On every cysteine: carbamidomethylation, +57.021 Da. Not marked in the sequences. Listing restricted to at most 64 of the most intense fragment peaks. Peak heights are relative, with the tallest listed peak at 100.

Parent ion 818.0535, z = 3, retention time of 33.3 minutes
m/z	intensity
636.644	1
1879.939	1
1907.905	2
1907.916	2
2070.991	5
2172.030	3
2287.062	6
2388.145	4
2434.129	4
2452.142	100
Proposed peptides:
- VLGTPTREEIRCM(ox)NPHYTDF | 0.35
Observed mass: 2451.139 Da
Explained peaks: {"1907.916": "b16", "2070.991": "b17", "2172.030": "b18", "2287.062": "b19", "2452.142": "precursor"}

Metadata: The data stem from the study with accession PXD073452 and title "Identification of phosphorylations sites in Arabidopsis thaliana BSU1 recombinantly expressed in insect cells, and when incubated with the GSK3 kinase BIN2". The biological material was derived from Arabidopsis thaliana. The study maps in vitro phosphorylation sites of the Arabidopsis phosphatase BSU1 (Kelch domain, phosphatase domain and full-length protein) expressed in baculovirus-infected insect cells. The proteins were analysed alone (control) or after incubation with the GSK3 kinase BIN2 expressed in E. coli, with ATP and MgCl2. Proteolytic enzyme: chymotrypsin.